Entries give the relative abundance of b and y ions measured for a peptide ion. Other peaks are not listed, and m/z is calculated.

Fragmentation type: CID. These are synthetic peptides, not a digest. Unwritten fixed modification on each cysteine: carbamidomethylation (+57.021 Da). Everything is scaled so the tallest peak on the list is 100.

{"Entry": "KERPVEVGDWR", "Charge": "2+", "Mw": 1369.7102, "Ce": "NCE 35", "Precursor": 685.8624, "mz_array": [258.14, 361.20, 370.21, 381.18, 414.25, 448.25, 476.23, 479.24, 511.30, 533.25, 557.29, 598.81, 610.37, 621.81, 632.32, 739.41, 761.36, 838.48, 860.43, 895.50, 957.48, 1010.53, 1113.58, 1196.61, 1242.62], "intensity_array": [1, 75, 1, 1, 4, 1, 1, 1, 1, 1, 7, 1, 1, 3, 6, 5, 1, 1, 1, 1, 8, 100, 1, 1, 1], "assignment": ["b2", "y2", "b6++", "y6++", "b3", "b8++", "y3", "y8++", "b4", "y4", "y9++", "b10++", "b5", "y10++", "y5", "b6", "y6", "b7", "y7", "b8", "y8", "b9", "y9", "b10", "y10"]}

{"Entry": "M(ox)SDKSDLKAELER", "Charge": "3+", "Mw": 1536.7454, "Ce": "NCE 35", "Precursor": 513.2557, "mz_array": [175.12, 209.13, 235.07, 273.65, 283.12, 304.16, 309.17, 340.63, 350.10, 373.21, 397.17, 417.25, 429.76, 461.22, 478.20, 487.27, 496.74, 530.79, 546.29, 561.26, 565.23, 594.83, 617.33, 652.35, 680.26, 682.32, 695.86, 745.42, 793.34, 858.50, 921.43, 992.47, 1060.56, 1234.60], "intensity_array": [2, 1, 1, 1, 1, 1, 1, 1, 2, 8, 1, 6, 100, 4, 2, 1, 5, 3, 11, 2, 1, 6, 49, 4, 66, 6, 5, 2, 9, 1, 1, 1, 1, 1], "assignment": ["y1", "y3++", "b2", "y4++", "b5++", "y2", "y5++", "b6++", "b3", "y6++", "b7++", "y3", "y7++", "b8++", "b4", "y8++", "b9++", "y9++", "y4", "b10++", "b5", "y10++", "y5", "y11++", "b6", "b12++", "y12++", "y6", "b7", "y7", "b8", "b9", "y9", "b11"]}

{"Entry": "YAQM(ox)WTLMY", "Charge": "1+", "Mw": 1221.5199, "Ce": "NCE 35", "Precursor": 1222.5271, "mz_array": [363.17, 510.20, 527.25, 696.28, 713.33, 797.33, 860.37, 910.41, 988.43, 1041.45, 1059.46], "intensity_array": [1, 3, 1, 9, 3, 8, 7, 46, 5, 100, 2], "assignment": ["b3", "b4", "y4", "b5", "y5", "b6", "y6", "b7", "y7", "b8", "y8"]}

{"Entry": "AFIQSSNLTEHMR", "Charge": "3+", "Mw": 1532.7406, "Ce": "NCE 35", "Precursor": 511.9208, "mz_array": [175.12, 219.11, 222.11, 286.63, 306.16, 332.20, 337.16, 393.70, 443.22, 450.72, 460.26, 494.24, 537.75, 547.29, 572.26, 601.78, 614.80, 634.32, 658.32, 673.31, 680.32, 731.86, 748.36, 786.39, 861.45, 900.44, 962.49, 987.47, 1074.50, 1091.54, 1315.64], "intensity_array": [1, 13, 1, 1, 1, 6, 1, 1, 1, 1, 3, 8, 19, 1, 1, 30, 1, 1, 100, 1, 1, 2, 1, 1, 1, 1, 1, 1, 1, 1, 1], "assignment": ["y1", "b2", "y3++", "y4++", "y2", "b3", "y5++", "y6++", "y3", "y7++", "b4", "y8++", "y9++", "b5", "y4", "y10++", "b11++", "b6", "y11++", "y5", "b12++", "y12++", "b7", "y6", "b8", "y7", "b9", "y8", "y9", "b10", "y11"]}

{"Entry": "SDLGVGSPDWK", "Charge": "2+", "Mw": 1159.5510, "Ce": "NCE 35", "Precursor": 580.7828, "mz_array": [203.07, 316.15, 333.19, 345.17, 373.17, 394.70, 423.21, 448.22, 472.24, 479.75, 529.26, 537.27, 545.27, 616.29, 632.30, 689.33, 713.35, 788.39, 828.37, 845.42, 958.50, 1014.45], "intensity_array": [1, 4, 6, 1, 7, 1, 1, 1, 53, 18, 8, 1, 18, 11, 14, 100, 1, 11, 7, 24, 4, 3], "assignment": ["b2", "b3", "y2", "y6++", "b4", "y7++", "y8++", "y3", "b5", "y9++", "b6", "y10++", "y4", "b7", "y5", "y6", "b8", "y7", "b9", "y8", "y9", "b10"]}

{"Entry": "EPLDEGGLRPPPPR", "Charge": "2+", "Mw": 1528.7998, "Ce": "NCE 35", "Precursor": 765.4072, "mz_array": [227.10, 272.17, 340.19, 369.22, 416.76, 445.27, 455.21, 466.28, 473.78, 484.25, 532.77, 538.30, 563.33, 581.30, 584.26, 595.82, 629.82, 641.28, 652.36, 678.35, 698.30, 700.89, 719.43, 811.38, 832.52, 889.54, 946.56, 967.48, 1064.54, 1075.60, 1161.59, 1190.63, 1258.64, 1303.71, 1355.70, 1400.76], "intensity_array": [1, 1, 1, 2, 1, 1, 1, 3, 16, 1, 1, 77, 38, 1, 1, 5, 1, 1, 7, 2, 1, 100, 3, 1, 1, 1, 2, 12, 1, 1, 1, 1, 1, 1, 1, 7], "assignment": ["b2", "y2", "b3", "y3", "y7++", "y8++", "b4", "y4", "y9++", "b9++", "b10++", "y10++", "y5", "b11++", "b5", "y11++", "b12++", "b6", "y12++", "b13++", "b7", "y13++", "y6", "b8", "y7", "y8", "y9", "b9", "b10", "y10", "b11", "y11", "b12", "y12", "b13", "y13"]}

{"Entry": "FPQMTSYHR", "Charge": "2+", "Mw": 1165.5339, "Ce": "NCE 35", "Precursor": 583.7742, "mz_array": [175.12, 245.13, 281.64, 312.18, 332.16, 373.19, 397.68, 461.71, 475.24, 504.23, 510.24, 562.27, 605.28, 663.32, 692.31, 794.36, 855.37, 922.42, 992.43, 1019.47], "intensity_array": [3, 4, 1, 5, 1, 5, 1, 16, 7, 8, 100, 16, 3, 31, 1, 31, 1, 28, 8, 2], "assignment": ["y1", "b2", "y4++", "y2", "y5++", "b3", "y6++", "y7++", "y3", "b4", "y8++", "y4", "b5", "y5", "b6", "y6", "b7", "y7", "b8", "y8"]}

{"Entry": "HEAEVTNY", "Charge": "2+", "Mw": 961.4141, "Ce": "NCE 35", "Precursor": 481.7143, "mz_array": [182.08, 234.10, 267.11, 283.63, 296.12, 334.16, 338.15, 391.18, 397.17, 467.19, 496.24, 566.26, 625.28, 667.30, 696.32, 781.35, 825.36], "intensity_array": [44, 1, 1, 2, 39, 23, 2, 11, 28, 13, 6, 77, 1, 54, 1, 100, 1], "assignment": ["y1", "b4++", "b2", "b5++", "y2", "b6++", "b3", "b7++", "y3", "b4", "y4", "b5", "y5", "b6", "y6", "b7", "y7"]}

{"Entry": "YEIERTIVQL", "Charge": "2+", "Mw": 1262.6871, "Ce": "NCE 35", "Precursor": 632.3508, "mz_array": [260.16, 293.11, 346.17, 359.23, 365.23, 396.70, 406.20, 453.24, 472.31, 486.30, 502.77, 535.24, 550.82, 566.80, 573.36, 691.34, 729.46, 792.39, 858.50, 905.47, 971.59, 1004.54, 1100.63, 1132.60], "intensity_array": [20, 14, 1, 12, 1, 1, 4, 2, 2, 4, 14, 4, 1, 100, 4, 6, 5, 4, 7, 38, 17, 70, 1, 3], "assignment": ["y2", "b2", "b5++", "y3", "y6++", "b6++", "b3", "b7++", "y4", "y8++", "b8++", "b4", "y9++", "b9++", "y5", "b5", "y6", "b6", "y7", "b7", "y8", "b8", "y9", "b9"]}

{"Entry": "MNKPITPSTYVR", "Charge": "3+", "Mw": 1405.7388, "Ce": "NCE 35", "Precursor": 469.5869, "mz_array": [175.12, 219.13, 236.12, 246.09, 269.65, 274.19, 313.17, 343.19, 361.70, 374.19, 391.72, 412.22, 435.23, 437.25, 468.76, 485.75, 517.29, 538.30, 567.29, 581.33, 584.32, 616.82, 625.33, 638.36, 685.37, 722.38, 782.42, 823.43, 869.45, 936.51, 1033.57], "intensity_array": [4, 1, 1, 7, 1, 4, 2, 37, 100, 2, 12, 15, 11, 11, 1, 3, 4, 9, 2, 38, 8, 5, 10, 44, 49, 32, 1, 1, 1, 1, 1], "assignment": ["y1", "y3++", "b4++", "b2", "y4++", "y2", "y5++", "b6++", "y6++", "b3", "b7++", "y7++", "b8++", "y3", "y8++", "b9++", "y9++", "y4", "b10++", "y10++", "b5", "b11++", "y5", "y11++", "b6", "y6", "b7", "y7", "b8", "y8", "y9"]}

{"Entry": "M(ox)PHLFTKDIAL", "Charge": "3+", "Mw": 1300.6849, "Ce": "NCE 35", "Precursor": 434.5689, "mz_array": [132.10, 203.14, 245.10, 248.12, 280.18, 316.22, 321.66, 330.70, 372.18, 404.23, 431.25, 460.78, 493.74, 495.24, 529.31, 550.28, 559.34, 577.83, 585.80, 642.31, 660.39, 743.35, 807.46, 871.45, 920.55, 986.48, 1057.60], "intensity_array": [14, 4, 2, 1, 1, 1, 5, 2, 2, 7, 1, 1, 2, 4, 11, 10, 3, 10, 100, 4, 6, 3, 1, 1, 1, 1, 1], "assignment": ["y1", "y2", "b2", "b4++", "y5++", "y3", "b5++", "y6++", "b6++", "y7++", "y4", "y8++", "b8++", "b4", "y9++", "b9++", "y5", "y10++", "b10++", "b5", "y6", "b6", "y7", "b7", "y8", "b8", "y9"]}

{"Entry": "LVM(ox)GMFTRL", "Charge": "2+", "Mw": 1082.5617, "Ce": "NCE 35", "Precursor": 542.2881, "mz_array": [213.16, 288.20, 334.18, 360.20, 389.25, 417.22, 436.21, 476.74, 485.75, 536.32, 548.26, 667.36, 695.33, 724.38, 796.37, 871.42, 952.47, 970.48], "intensity_array": [20, 8, 1, 21, 16, 4, 100, 58, 20, 32, 3, 10, 6, 57, 4, 82, 2, 2], "assignment": ["b2", "y2", "y5++", "b3", "y3", "b4", "y7++", "b8++", "y8++", "y4", "b5", "y5", "b6", "y6", "b7", "y7", "b8", "y8"]}

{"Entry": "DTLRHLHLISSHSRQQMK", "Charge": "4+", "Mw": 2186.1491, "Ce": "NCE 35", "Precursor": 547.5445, "mz_array": [208.45, 217.08, 246.14, 278.15, 305.49, 312.17, 329.52, 330.17, 345.69, 363.51, 367.22, 368.71, 389.21, 396.23, 401.21, 406.21, 425.24, 437.24, 457.73, 470.92, 484.59, 486.27, 493.78, 501.25, 550.32, 551.97, 567.97, 593.84, 594.66, 601.31, 623.33, 637.34, 637.35, 657.85, 681.02, 690.37, 691.38, 705.88, 726.38, 736.41, 749.40, 777.40, 827.45, 851.45, 873.47, 891.48, 914.46, 929.50, 955.51, 986.55, 1001.49, 1021.03, 1036.57, 1088.53, 1099.64, 1186.67, 1201.61, 1273.70], "intensity_array": [1, 6, 1, 3, 1, 3, 2, 2, 2, 2, 2, 4, 5, 4, 4, 6, 6, 40, 7, 8, 45, 17, 30, 13, 2, 2, 9, 11, 11, 66, 24, 52, 52, 100, 31, 17, 19, 11, 27, 31, 8, 6, 3, 7, 4, 2, 2, 1, 3, 1, 1, 1, 1, 1, 1, 1, 1, 1], "assignment": ["b5+++", "b2", "b6+++", "y2", "y7+++", "b5++", "b8+++", "b3", "y5++", "y9+++", "b9+++", "b6++", "y6++", "b10+++", "y10+++", "y3", "b11+++", "b7++", "y7++", "b12+++", "y12+++", "b4", "b8++", "y8++", "b9++", "b14+++", "y14+++", "b10++", "b15+++", "y10++", "b5", "b16+++", "b11++", "y11++", "b17+++", "y5", "y17+++", "b12++", "y12++", "b6", "b13++", "y6", "b14++", "y14++", "b7", "b15++", "y7", "y15++", "b16++", "b8", "y8", "b17++", "y17++", "y9", "b9", "b10", "y10", "b11"]}

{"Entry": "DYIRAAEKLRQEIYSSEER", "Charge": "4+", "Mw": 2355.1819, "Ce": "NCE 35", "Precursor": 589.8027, "mz_array": [175.12, 217.11, 260.62, 274.64, 279.10, 304.14, 304.16, 310.16, 345.68, 354.20, 385.67, 392.18, 406.23, 410.20, 433.20, 442.21, 448.92, 470.57, 474.25, 491.93, 513.27, 529.63, 548.28, 570.76, 579.96, 603.64, 607.27, 612.99, 619.32, 648.81, 655.68, 672.87, 685.02, 690.36, 693.37, 705.35, 728.03, 737.39, 747.73, 769.40, 770.33, 793.94, 819.40, 833.92, 869.44, 875.47, 883.42, 904.96, 918.98, 947.49, 962.50, 1012.46, 1027.02, 1039.55, 1060.58, 1091.54, 1140.52, 1296.62], "intensity_array": [3, 1, 1, 1, 6, 40, 40, 1, 2, 1, 11, 1, 2, 1, 14, 1, 4, 1, 2, 38, 9, 21, 5, 2, 2, 4, 100, 14, 4, 6, 8, 11, 30, 9, 48, 30, 12, 52, 3, 11, 69, 97, 37, 4, 1, 38, 4, 1, 8, 3, 3, 1, 1, 1, 1, 1, 1, 1], "assignment": ["y1", "y3++", "y4++", "b4++", "b2", "y5++", "y2", "b5++", "b6++", "b9+++", "y6++", "b3", "b10+++", "b7++", "y3", "y7++", "b11+++", "y11+++", "b8++", "b12+++", "y12+++", "b13+++", "b4", "y9++", "y14+++", "y15+++", "y5", "b15+++", "b5", "y10++", "y16+++", "b11++", "b17+++", "b6", "y17+++", "y11++", "b18+++", "b12++", "y18+++", "y12++", "y6", "b13++", "b7", "y13++", "y14++", "b14++", "y7", "y15++", "b15++", "b8", "b16++", "y8", "b17++", "y17++", "b9", "b18++", "y9", "y10"]}